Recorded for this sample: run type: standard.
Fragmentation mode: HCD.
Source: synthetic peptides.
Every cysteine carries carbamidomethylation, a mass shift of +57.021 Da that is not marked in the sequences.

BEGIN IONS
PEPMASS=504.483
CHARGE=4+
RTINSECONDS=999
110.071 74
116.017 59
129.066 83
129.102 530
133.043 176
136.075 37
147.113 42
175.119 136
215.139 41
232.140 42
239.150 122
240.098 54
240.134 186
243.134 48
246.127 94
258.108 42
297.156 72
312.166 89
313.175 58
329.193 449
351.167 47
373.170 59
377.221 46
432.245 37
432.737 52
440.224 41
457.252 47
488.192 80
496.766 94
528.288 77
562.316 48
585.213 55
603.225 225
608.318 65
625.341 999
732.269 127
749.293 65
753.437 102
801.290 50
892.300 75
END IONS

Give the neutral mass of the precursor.
2013.903 Da, which is the difference m/z − 1.00728 multiplied by 4.

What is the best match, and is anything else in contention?
  KEDDDECLEQKPAQPGR | almost certain, 99%

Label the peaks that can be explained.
[(175.119, "y1+"), (232.140, "y2+"), (329.193, "y3+"), (457.252, "y4+"), (528.288, "y5+"), (625.341, "y6+"), (313.175, "y6++"), (753.437, "y7+"), (377.221, "y7++"), (562.316, "y10++"), (373.170, "b3+"), (603.225, "b5+"), (732.269, "b6+"), (892.300, "b7+"), (312.166, "y3-NH3+"), (440.224, "y4-NH3+"), (608.318, "y6-NH3+"), (432.737, "y8-NH3++"), (496.766, "y9-H2O++"), (240.134, "b2-H2O+"), (585.213, "b5-H2O+"), (215.139, "int(LE-CO)"), (240.098, "int(EQ-H2O)"), (243.134, "int(LE)"), (258.108, "int(EQ)"), (297.156, "int(PAQ)"), (133.043, "imm. C(cam)")]

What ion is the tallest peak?
m/z: 625.341 | Ion: y6+ | Description: the last 6 residues (PAQPGR), charge 1+

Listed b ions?
b3, b5, b6 and b7.

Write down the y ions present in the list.
y1, y2, y3, y4, y5, y6, y7 and y10.